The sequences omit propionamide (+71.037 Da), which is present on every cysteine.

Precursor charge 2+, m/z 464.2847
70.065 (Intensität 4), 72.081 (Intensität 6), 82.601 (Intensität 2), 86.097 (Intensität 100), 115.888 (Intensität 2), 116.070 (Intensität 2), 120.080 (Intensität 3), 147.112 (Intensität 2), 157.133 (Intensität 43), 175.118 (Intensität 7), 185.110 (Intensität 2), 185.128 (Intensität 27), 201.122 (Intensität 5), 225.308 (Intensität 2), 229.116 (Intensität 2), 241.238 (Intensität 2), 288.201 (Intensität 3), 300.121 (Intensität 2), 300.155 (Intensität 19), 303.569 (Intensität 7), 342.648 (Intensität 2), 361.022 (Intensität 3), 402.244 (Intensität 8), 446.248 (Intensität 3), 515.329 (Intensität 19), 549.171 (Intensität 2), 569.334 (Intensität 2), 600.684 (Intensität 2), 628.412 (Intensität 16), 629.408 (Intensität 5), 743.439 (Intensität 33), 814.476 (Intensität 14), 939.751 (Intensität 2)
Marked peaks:
| m/z | ion |
|---|---|
| 175.118 | y1 |
| 288.201 | y2 |
| 402.244 | y3 |
| 515.329 | y4 |
| 628.412 | y5 |
| 743.439 | y6 |
| 814.476 | y7 |
| 185.128 | b2 |
| 300.155 | b3 |
| 157.133 | a2 |
| 201.122 | internal DL-28 |
| 229.116 | internal DL |
| 86.097 | L/I immonium |
Best match: LADLLNIR
Match confidence: very strong
Modified residues: none
Elemental formula: C41H74N12O12
Calculated mass: 926.5549 Da
Error: -0.1 ppm
Matched intensity: 84%
Bond coverage: 7 of 7
Source protein: Two pore channel 3 (TPC3, C4IXV8)
Residues: 366-373
Taxon: Bos taurus
Precursor neutral mass: 926.555 Da
Residues the ladder does not order: none

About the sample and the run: The sample originates from Bos taurus. Sample conditions: strain: German Holstein; material: kidney cortex and medulla; medium: total mixed ration, 15% crude protein. Proteolytic enzyme: trypsin. The mass spectrometer was Q Exactive HF.